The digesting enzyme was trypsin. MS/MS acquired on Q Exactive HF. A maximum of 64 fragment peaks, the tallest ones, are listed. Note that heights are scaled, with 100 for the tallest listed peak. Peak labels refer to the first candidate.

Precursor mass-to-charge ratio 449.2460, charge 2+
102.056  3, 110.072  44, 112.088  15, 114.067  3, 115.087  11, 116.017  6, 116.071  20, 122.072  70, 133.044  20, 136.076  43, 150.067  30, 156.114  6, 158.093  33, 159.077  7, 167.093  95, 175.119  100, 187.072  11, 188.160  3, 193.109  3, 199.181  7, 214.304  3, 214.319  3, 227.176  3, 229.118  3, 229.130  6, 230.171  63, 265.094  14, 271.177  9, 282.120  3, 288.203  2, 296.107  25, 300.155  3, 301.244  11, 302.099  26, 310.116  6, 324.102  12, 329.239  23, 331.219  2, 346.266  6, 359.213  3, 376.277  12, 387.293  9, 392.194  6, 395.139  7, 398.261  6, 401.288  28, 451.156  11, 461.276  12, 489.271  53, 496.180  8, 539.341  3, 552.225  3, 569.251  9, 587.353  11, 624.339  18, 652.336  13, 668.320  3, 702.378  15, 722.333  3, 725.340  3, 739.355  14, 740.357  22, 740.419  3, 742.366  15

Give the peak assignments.
175.119 = y1; 229.118 = b2; 489.271 = b4; 158.093 = y1-NH3; 392.194 = y3-NH3; 652.336 = y5-NH3; 102.056 = a1; 461.276 = a4; 112.088 = immonium R-NH3

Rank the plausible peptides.
(+42.01)-SVLFFSR (fairly confident, 85%)